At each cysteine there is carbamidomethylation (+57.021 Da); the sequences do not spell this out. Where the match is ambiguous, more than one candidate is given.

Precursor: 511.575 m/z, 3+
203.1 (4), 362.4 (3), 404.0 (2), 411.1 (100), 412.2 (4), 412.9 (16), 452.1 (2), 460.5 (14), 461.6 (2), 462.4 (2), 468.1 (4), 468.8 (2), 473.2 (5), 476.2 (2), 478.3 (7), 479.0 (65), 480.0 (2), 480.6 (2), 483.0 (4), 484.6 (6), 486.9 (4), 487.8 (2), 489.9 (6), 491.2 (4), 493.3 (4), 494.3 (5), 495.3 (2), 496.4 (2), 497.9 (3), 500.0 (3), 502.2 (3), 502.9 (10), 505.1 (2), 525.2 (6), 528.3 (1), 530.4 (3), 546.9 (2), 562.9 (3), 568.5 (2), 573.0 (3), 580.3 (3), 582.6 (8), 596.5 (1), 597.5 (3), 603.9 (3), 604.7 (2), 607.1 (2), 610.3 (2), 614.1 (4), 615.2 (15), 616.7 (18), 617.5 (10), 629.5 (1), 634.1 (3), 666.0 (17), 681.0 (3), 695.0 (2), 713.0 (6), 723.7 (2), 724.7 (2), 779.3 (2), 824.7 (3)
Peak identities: 362.4: y6^2 | 411.1: y7^2 | 460.5: y8^2 | 666.0: y11^2 | 203.1: b2 | 614.1: b5 | 616.7: y11-H3PO4^2 | 615.2: b6-H3PO4 | 479.0: p-H3PO4^3
Sequence: SDS[Phospho]DEVPPRVPVR, probability 99%
Modifications: phosphorylation on S3; Molecular formula: C61H102N19O25P; Calculated monoisotopic mass: 1531.7032 Da; Intensity explained: 56%; Bond coverage: 4 of 12; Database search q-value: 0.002; Neutral mass: 1531.703 Da; Residues whose order the peaks leave open: S1-D2, S3-E5, P8-R13

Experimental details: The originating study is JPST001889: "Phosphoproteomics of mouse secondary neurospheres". Sample species: Mus musculus. Recorded for this sample: material: secondary neurospheres (neural stem cells). Proteins were digested with trypsin. The experiment used LTQ Orbitrap as its mass spectrometer. Low-resolution MS/MS; allow 0.5 m/z on fragment masses.